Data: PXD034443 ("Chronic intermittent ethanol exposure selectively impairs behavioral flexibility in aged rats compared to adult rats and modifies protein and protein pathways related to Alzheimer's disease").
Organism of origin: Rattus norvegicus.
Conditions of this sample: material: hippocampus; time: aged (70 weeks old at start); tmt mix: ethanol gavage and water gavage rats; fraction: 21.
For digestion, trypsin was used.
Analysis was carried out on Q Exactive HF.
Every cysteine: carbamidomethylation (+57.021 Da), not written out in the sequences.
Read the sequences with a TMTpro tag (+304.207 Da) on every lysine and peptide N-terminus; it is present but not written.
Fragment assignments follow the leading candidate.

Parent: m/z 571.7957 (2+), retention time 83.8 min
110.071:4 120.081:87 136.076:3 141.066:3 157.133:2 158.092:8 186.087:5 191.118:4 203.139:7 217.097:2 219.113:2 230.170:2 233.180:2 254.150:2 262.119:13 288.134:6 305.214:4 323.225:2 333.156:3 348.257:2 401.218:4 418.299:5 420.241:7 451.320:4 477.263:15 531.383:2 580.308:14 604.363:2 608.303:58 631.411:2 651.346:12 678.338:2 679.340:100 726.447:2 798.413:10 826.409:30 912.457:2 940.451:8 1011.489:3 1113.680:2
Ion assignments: 679.340 is b4; 120.081 is F immonium; 608.303 is b3; 826.409 is b5; 477.263 is b2; 580.308 is a3; 262.119 is FN internal; 651.346 is a4; 798.413 is a5; 158.092 is NA-CO internal; 940.451 is b6; 420.241 is b1; 203.139 is y2; 186.087 is NA internal; 191.118 is AF-CO internal; 305.214 is tag ion; 1011.489 is b7; 333.156 is AFN internal; 219.113 is AF internal; 912.457 is a6
Assignment: DGMAFNAL [99%]
Mods: only the fixed ones; Precursor mass error: +0.5 ppm; Intensity explained: 88%; Cleavages seen: 7 of 7; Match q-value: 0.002; Protein: Spectrin beta chain (Sptbn1, A6JQC5); Location: 204-211; Neutral mass: 1141.577 Da; Peptide ends: one end was not made by the enzyme